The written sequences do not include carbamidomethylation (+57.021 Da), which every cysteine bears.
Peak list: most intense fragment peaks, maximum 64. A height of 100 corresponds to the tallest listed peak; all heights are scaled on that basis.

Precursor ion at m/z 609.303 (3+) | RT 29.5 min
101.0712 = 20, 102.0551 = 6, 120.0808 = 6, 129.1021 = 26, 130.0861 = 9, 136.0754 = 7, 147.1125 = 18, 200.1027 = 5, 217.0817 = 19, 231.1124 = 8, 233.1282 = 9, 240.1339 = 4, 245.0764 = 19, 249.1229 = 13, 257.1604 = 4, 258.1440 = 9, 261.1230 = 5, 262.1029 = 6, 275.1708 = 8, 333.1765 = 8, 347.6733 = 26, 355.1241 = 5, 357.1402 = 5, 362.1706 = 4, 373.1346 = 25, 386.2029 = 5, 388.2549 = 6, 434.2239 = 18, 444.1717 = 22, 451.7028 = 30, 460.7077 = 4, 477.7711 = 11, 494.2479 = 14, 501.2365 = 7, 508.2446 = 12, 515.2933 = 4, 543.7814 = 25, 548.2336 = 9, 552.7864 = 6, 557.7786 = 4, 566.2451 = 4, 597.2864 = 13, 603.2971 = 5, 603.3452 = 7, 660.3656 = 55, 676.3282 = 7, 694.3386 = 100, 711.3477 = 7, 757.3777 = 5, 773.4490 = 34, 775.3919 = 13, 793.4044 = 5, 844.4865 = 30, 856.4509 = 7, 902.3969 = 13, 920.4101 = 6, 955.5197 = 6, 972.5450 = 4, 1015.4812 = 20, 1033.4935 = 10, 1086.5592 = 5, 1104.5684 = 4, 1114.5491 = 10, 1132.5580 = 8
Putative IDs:
  EFKDREDLVPYTGEK: 0.99
Modifications: none | From protein: Tropomodulin-1 (TMOD1, P28289) | Location: 77-91 | Taxon: Homo sapiens | Neutral mass: 1824.887 Da
Assignments:
m/z 102.0551: a1
m/z 120.0808: F immonium
m/z 129.1021: y1-H2O
m/z 130.0861: y1-NH3
m/z 136.0754: Y immonium
m/z 147.1125: y1
m/z 217.0817: ED-CO internal
m/z 233.1282: PY-CO internal
m/z 245.0764: ED internal
m/z 249.1229: a2
m/z 258.1440: y2-H2O
m/z 261.1230: PY internal
m/z 333.1765: y3
m/z 347.6733: y6^2+
m/z 362.1706: PYT internal
m/z 434.2239: y4
m/z 451.7028: b7-H2O^2+
m/z 460.7077: b7^2+
m/z 508.2446: b8-H2O^2+
m/z 548.2336: PYTGE internal
m/z 557.7786: b9-H2O^2+
m/z 597.2864: y5
m/z 603.2971: precursor-H2O^3+
m/z 694.3386: y6
m/z 711.3477: y12^2+
m/z 775.3919: y13^2+
m/z 793.4044: y7
m/z 902.3969: b7-H2O
m/z 920.4101: b7
m/z 1015.4812: b8-H2O
m/z 1033.4935: b8
m/z 1104.5684: a9
m/z 1114.5491: b9-H2O
m/z 1132.5580: b9

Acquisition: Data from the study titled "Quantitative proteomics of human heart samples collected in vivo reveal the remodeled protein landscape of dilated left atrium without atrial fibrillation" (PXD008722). The sample analysed here came from Homo sapiens. Sample details: material: right atrium biopsy; clinical group: mitral valve regurgitation; fraction: 1. Protein cleavage by trypsin. MS/MS on Q Exactive, fragmentation by HCD.